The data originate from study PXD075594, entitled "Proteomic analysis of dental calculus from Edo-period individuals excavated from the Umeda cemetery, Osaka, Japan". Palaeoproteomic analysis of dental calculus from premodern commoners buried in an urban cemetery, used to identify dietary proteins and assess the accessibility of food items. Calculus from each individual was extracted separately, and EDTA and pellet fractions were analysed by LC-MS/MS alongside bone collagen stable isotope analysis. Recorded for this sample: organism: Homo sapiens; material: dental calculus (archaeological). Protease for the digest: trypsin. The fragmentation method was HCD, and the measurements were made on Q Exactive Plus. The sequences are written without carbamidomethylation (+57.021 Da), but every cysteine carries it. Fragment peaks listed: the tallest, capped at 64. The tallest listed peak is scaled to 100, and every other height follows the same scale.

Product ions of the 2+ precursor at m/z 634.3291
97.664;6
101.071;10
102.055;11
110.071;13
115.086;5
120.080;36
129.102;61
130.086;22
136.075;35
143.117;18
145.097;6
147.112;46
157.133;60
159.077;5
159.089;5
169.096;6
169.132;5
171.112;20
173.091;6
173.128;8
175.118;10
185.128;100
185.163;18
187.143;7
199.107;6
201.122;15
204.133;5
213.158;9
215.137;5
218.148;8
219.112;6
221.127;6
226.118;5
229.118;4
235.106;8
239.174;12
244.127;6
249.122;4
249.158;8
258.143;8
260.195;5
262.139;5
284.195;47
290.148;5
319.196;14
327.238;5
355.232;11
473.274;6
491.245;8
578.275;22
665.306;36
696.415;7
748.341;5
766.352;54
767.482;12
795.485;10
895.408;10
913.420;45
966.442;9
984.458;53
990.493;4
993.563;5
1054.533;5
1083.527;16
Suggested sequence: ALVAFTSSGDTAK (99%)
PTMs: none
Precursor mass error: -1.5 ppm
Intensity explained: 75%
Measured neutral mass: 1266.644 Da
Ions assigned: imm(F) = 120.080 | y1-H2O+ = 129.102 | y1-NH3+ = 130.086 | VA-CO internal = 143.117 | TA-CO internal = 145.097 | y1+ = 147.112 | a2+ = 157.133 | VA internal = 171.112 | TA internal = 173.091 | b2+ = 185.128 | LV-CO internal = 185.163 | y2-NH3+ = 201.122 | LV internal = 213.158 | y2+ = 218.148 | AF internal = 219.112 | FT-CO internal = 221.127 | FT internal = 249.122 | b3+ = 284.195 | y3+ = 319.196 | a4+ = 327.238 | b4+ = 355.232 | y5+ = 491.245 | y6+ = 578.275 | y7+ = 665.306 | y8-H2O+ = 748.341 | y8+ = 766.352 | y9-H2O+ = 895.408 | y9+ = 913.420 | y10-H2O+ = 966.442 | y10+ = 984.458 | y11+ = 1083.527